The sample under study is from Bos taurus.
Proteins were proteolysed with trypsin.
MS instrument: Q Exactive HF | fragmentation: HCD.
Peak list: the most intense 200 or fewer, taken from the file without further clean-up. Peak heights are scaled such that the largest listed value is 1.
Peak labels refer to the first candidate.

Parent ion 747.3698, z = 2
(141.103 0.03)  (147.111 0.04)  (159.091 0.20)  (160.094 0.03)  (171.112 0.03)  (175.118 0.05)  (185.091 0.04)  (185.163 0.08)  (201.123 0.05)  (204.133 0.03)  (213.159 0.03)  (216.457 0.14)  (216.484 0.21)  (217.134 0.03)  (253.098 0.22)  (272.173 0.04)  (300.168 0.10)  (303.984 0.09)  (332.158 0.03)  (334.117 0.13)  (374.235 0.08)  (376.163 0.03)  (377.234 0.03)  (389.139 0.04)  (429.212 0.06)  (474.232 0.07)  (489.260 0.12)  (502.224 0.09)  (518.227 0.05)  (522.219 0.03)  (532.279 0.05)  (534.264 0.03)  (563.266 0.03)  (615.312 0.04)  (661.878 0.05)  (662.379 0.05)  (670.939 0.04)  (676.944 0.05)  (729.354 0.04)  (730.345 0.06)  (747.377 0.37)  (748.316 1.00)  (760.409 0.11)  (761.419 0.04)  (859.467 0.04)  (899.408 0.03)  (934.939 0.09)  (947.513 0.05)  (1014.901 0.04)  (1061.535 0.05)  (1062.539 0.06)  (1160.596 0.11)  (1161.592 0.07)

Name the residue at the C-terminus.
Lysine, written K.

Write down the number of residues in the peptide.
Peptide length = 14 residues.

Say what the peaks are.
- 147.11: y(1)+
- 204.13: y(2)+
- 374.24: y(4)+
- 489.26: y(5)+
- 760.41: y(8)+
- 859.47: y(9)+
- 1061.54: y(11)+
- 1160.60: y(12)+
- 334.12: b(2)+
- 159.09: imm W
- 160.09: imm W 13C
- 761.42: y(8)+ 13C
- 1062.54: y(11)+ 13C
- 1161.59: y(12)+ 13C

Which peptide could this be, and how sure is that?
WM(ox)VDSVGTLN(deam)GLGK
Chance of being right: 95%
Could also be: W(ox)MVDSVGTLN(deam)GLGK (prob. 5%)
The fragments leave the site open.

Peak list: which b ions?
b2.

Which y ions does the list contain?
y1, y2, y4, y5, y8, y9, y11 and y12.

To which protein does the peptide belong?
Solute carrier family 7 member 14 (SLC7A14, A0JNI9), residues 169 to 182.